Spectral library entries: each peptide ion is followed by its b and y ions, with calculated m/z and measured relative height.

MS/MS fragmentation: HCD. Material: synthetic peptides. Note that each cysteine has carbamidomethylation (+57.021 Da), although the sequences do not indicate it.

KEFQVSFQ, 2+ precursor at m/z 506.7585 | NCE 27
1. 147.076; 100 y1
2. 258.145; 3 b2
3. 294.145; 42 y2
4. 360.190; 5 b6++
5. 381.177; 16 y3
6. 405.213; 5 b3
7. 433.724; 2 b7++
8. 480.245; 7 y4
9. 533.272; 8 b4
10. 608.304; 2 y5
11. 632.340; 33 b5
12. 719.372; 32 b6
13. 866.441; 43 b7

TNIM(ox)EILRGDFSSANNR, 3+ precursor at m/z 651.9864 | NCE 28
1. 175.119; 4 y1
2. 216.098; 80 b2
3. 324.657; 2 y6++
4. 329.182; 13 b3
5. 398.191; 2 y7++
6. 403.205; 4 y3
7. 474.242; 7 y4
8. 476.217; 5 b4
9. 494.268; 4 b8++
10. 561.274; 14 y5
11. 562.266; 25 y10++
12. 580.292; 34 b10++
13. 605.260; 3 b5
14. 618.808; 29 y11++
15. 648.306; 18 y6
16. 653.827; 2 b11++
17. 675.350; 29 y12++
18. 697.343; 2 b12++
19. 718.344; 2 b6
20. 739.871; 70 y13++
21. 795.374; 13 y7
22. 813.389; 100 y14++
23. 831.428; 3 b7
24. 869.931; 76 y15++
25. 910.401; 2 y8
26. 926.952; 7 y16++
27. 967.423; 5 y9
28. 1159.578; 2 b10

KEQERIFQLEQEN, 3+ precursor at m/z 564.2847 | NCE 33
1. 133.061; 100 y1
2. 258.145; 3 b2
3. 262.103; 4 y2
4. 336.177; 2 b5++
5. 386.203; 1 b3
6. 392.719; 2 b6++
7. 466.253; 6 b7++
8. 515.246; 1 b4
9. 530.283; 35 b8++
10. 586.825; 28 b9++
11. 651.346; 31 b10++
12. 671.347; 3 b5
13. 715.375; 16 b11++
14. 717.355; 4 y11++
15. 779.897; 5 b12++
16. 784.431; 3 b6
17. 931.500; 5 b7
18. 1059.558; 5 b8
19. 1172.642; 3 b9
20. 1301.685; 3 b10

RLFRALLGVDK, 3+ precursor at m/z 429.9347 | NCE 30
1. 147.113; 42 y1
2. 262.140; 16 y2
3. 287.185; 4 b4++
4. 322.703; 2 y6++
5. 379.245; 3 b6++
6. 417.261; 1 b3
7. 418.230; 4 y4
8. 435.787; 5 b7++
9. 464.298; 47 b8++
10. 509.806; 2 y9++
11. 513.832; 26 b9++
12. 531.314; 5 y5
13. 566.348; 1 y10++
14. 571.346; 100 b10++
15. 644.398; 2 y6
16. 871.536; 1 y8